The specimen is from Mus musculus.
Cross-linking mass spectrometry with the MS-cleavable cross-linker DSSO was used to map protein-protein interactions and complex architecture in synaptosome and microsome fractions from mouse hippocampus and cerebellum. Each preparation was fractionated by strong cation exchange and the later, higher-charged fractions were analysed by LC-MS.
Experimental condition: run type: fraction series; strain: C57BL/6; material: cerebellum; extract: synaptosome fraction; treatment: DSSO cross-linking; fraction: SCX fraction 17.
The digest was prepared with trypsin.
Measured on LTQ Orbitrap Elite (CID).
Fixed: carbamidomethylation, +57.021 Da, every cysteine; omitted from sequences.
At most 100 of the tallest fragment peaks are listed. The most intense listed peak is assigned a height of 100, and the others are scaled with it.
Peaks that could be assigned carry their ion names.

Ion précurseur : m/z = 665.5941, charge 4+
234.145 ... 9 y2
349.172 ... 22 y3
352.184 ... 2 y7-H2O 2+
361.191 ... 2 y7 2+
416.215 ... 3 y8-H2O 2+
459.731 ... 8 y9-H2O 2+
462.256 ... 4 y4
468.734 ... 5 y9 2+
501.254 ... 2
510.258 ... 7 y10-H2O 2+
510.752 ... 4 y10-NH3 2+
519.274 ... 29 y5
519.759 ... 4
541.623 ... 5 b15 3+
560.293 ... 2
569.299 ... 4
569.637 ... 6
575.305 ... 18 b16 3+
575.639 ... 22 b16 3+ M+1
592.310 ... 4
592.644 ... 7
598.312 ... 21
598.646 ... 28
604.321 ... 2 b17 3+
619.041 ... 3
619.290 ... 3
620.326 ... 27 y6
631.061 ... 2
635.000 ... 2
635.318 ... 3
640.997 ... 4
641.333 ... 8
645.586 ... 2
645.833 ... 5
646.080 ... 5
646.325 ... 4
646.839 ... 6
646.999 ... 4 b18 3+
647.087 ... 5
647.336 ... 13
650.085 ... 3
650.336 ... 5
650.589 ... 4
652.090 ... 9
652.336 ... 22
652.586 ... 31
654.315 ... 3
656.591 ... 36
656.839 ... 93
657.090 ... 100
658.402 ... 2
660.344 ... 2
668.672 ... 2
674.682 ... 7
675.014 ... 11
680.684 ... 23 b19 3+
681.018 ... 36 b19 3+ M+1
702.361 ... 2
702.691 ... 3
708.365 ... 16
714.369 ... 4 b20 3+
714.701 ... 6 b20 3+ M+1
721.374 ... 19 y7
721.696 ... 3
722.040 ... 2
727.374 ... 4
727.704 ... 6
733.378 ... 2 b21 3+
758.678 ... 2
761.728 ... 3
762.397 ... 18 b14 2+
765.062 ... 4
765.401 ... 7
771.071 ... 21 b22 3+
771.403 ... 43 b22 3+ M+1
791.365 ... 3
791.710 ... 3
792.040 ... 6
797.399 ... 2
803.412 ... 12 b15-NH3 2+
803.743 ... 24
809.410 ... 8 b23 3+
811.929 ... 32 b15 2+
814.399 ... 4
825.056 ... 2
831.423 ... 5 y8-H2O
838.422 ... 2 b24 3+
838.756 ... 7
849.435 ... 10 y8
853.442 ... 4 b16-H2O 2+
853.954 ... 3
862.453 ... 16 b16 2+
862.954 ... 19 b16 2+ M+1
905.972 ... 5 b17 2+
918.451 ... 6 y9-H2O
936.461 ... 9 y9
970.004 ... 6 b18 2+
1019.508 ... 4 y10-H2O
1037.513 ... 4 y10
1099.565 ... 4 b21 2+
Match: ELARVPPTRTGSEEVTSQTTGIDSK [fairly high, 90%]
Modifications: none
Elemental formula: C110H187N33O43
Share of listed intensity explained: 46%
Bonds covered: 11 of 24
Source protein: Uncharacterized protein (1810009N02Rik, Q9D927)
Position in protein: 206-230
Taxon: Mus musculus
Order taken from the database: E1-E14